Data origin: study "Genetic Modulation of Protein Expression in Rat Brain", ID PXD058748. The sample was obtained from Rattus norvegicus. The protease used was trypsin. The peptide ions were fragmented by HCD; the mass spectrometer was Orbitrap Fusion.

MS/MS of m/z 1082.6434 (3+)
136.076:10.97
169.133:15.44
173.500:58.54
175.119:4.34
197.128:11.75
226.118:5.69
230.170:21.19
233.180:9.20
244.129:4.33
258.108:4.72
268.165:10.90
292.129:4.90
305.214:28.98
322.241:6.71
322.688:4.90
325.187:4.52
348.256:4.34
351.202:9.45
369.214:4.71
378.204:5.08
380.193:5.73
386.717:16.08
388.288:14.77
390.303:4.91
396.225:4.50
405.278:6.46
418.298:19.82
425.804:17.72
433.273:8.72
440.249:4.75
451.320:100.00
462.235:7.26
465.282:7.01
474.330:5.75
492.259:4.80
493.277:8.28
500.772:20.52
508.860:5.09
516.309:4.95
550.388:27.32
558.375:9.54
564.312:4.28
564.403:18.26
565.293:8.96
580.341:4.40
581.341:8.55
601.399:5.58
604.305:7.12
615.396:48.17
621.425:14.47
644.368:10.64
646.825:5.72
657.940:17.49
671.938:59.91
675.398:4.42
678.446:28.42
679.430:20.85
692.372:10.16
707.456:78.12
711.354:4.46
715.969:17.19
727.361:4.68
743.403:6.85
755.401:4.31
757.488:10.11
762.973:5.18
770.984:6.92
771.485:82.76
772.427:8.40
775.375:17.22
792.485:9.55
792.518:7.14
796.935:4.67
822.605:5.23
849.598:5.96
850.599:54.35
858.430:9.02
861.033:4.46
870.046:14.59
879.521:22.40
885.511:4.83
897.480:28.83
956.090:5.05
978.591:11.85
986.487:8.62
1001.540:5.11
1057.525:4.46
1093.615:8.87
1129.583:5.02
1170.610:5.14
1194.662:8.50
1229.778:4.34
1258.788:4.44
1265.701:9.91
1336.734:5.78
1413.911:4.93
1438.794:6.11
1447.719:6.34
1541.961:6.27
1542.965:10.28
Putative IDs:
1. [+304.2071]-LK[+304.2071]PPANIAQPVATAATDVSNGAVK[+304.2071], 0.99
Chemical formula: C126[13C]21H248N32[15N]6O42
Error: +3.7 ppm
Bond coverage: 19 of 23
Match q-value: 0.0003
From protein: Protein strawberry notch homolog 1 (Sbno1, F1LS26)
Protein positions: 168-191
Species: Rattus norvegicus
Neutral mass: 3244.908 Da
Residues whose order the peaks leave open: P4-A5, P10-T13
Explained peaks:
169.133  internal PV-CO
197.128  internal PV
226.118  internal QP
244.129  internal ATA
268.165  internal PVA
305.214  cleaved tag
325.187  internal QPV
369.214  internal PVAT
380.193  internal PPAN
390.303  a1+
396.225  internal PANI
418.298  b1+
425.804  b2++
440.249  internal PVATA
451.320  y1+
474.330  b3++
493.277  internal PPANI
550.388  y2+
558.375  b5++
564.312  internal PPANIA
615.396  b6++
621.425  y3+
671.938  b7++
678.446  y4+
707.456  b8++
762.973  b9-NH3++
771.485  b9++
792.485  y5+
822.605  a2+
850.599  b2+
861.033  b11-NH3++
879.521  y6+
978.591  y7+
1093.615  y8+
1194.662  y9+
1229.778  b6+
1265.701  y10+
1336.734  y11+
1413.911  b8+
1541.961  b9+
1542.965  b9+ isotope